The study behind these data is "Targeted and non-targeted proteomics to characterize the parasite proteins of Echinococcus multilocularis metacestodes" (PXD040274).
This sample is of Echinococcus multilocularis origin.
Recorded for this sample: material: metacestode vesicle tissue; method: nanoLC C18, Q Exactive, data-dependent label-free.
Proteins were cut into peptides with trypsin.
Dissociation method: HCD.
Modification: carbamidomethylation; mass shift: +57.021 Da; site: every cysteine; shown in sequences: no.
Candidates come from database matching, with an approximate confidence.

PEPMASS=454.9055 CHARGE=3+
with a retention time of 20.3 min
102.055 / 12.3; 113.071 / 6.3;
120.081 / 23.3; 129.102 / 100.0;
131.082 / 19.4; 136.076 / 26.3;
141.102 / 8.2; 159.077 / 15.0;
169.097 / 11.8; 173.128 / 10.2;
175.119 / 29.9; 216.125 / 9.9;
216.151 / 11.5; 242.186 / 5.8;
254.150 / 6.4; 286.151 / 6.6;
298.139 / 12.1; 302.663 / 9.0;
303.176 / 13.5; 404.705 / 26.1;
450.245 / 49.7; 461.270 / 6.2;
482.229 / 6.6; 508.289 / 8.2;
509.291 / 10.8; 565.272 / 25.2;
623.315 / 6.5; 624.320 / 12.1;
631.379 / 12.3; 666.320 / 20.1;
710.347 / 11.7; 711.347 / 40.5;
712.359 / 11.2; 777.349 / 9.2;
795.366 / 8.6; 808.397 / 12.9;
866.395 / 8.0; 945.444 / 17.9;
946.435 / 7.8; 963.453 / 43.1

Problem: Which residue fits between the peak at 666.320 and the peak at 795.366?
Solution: Delta = 129.046; match: glutamate (E) (residue mass 129.043).

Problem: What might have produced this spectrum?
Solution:
1. ASLKPAETDFQR, probability 99%

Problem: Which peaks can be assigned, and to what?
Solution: [(175.119, "y1"), (303.176, "y2"), (450.245, "y3"), (565.272, "y4"), (666.320, "y5"), (795.366, "y6"), (866.395, "y7"), (963.453, "y8"), (482.229, "y8 2+"), (159.077, "b2"), (286.151, "y2-NH3"), (777.349, "y6-H2O"), (945.444, "y8-H2O"), (946.435, "y8-NH3"), (254.150, "b3-H2O"), (131.082, "a2"), (141.102, "internal PA-CO"), (169.097, "internal PA"), (242.186, "internal LK"), (298.139, "internal PAE"), (102.055, "immonium E"), (120.081, "immonium F")]

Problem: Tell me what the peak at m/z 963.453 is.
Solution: At m/z 963.453: y8, corresponding to the last 8 residues (PAETDFQR), charge 1+.

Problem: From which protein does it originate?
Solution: Spectrin alpha actinin (EmuJ_000151600, A0A087VZH0), residues 2101 to 2112.